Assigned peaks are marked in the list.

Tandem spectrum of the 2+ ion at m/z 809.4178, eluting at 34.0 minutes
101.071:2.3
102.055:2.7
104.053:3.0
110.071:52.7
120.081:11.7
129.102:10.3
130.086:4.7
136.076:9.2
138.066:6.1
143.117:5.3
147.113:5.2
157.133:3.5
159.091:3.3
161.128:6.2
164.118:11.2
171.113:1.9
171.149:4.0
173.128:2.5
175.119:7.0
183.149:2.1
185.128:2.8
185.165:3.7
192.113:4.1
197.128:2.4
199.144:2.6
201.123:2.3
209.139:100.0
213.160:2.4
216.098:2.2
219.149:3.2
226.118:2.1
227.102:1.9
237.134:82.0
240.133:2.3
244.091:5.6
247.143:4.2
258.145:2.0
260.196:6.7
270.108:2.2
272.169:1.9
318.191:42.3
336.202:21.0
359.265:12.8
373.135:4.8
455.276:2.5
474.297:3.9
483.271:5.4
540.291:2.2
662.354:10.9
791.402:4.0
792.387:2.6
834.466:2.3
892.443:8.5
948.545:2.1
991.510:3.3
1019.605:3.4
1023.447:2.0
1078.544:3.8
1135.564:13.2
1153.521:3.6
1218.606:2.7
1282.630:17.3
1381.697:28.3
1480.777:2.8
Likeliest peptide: no peptide assigned
Neutral mass: 1616.821 Da

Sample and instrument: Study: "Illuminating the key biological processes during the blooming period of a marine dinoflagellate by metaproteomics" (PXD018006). The specimen is from Prorocentrum donghaiense. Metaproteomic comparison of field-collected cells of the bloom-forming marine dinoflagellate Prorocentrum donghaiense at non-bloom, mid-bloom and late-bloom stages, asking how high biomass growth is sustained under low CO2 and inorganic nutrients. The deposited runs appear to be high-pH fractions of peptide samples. Recorded for this sample: material: cells (field phytoplankton); setting: coastal sea, dinoflagellate bloom area; extract: tryptic peptides, high-pH reversed-phase fraction. Peptides were produced with trypsin as the protease. The fragmentation method was HCD, and the measurements were made on Q Exactive HF.